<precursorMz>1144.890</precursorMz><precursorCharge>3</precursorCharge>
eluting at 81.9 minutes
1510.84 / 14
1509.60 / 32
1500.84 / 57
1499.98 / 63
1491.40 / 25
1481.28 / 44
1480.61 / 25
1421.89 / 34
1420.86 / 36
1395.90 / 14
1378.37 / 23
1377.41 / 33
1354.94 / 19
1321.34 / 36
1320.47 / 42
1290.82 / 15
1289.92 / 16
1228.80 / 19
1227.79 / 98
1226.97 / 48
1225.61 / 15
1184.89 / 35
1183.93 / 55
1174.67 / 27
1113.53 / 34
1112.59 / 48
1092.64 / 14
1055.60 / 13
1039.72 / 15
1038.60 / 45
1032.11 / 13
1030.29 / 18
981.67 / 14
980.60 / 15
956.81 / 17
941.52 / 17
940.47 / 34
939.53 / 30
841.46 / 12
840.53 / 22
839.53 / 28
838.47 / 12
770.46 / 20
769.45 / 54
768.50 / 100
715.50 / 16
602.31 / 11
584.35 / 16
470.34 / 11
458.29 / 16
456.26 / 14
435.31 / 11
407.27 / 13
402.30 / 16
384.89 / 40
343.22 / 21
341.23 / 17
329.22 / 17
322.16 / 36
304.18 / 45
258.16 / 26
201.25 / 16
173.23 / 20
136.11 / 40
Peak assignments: 1499.98 y29 2+, 1183.93 y23 2+, 1226.97 y24 2+, 304.18 b3-H2O, 1038.60 y10, 1320.47 y25 2+, 136.11 imm Y, 322.16 b3, 1420.86 y27 2+, 1377.41 y26 2+, 1509.60 y15, 939.53 y9, 1174.67 y23-H2O 2+, 173.23 y3 2+, 1030.29 y20 2+, 956.81 y19 2+, 402.30 y4, 1039.72 y10 M+1, 980.60 b9, 407.27 a4, 838.47 y8, 470.34 y9 2+, 435.31 b4
Suggested sequence: ASYIGTSNWSGSYFTETAGTSLLVTQNGHGGLR, 99%
Mods: none
Formula: C150H226N42O51
Cleavages seen: 15 of 32
From protein: 5'-3' exonuclease PLD3 (Pld3, O35405)
Protein's organism: Mus musculus
Precursor neutral mass: 3431.648 Da
Order not fixed by the main ion series: A1-Y3, G5-T6, G11-Y13, T15-A18, G19-L23, Q26-H29, G31-R33

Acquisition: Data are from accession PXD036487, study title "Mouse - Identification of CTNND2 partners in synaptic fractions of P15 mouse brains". Material from Mus musculus was analysed. Sample details: strain: Swiss; material: brain synaptic membrane fraction; time: postnatal day 15. Protease for the digest: trypsin. MS/MS on Orbitrap Fusion, fragmentation by HCD. Fragment tolerance: 0.5 m/z.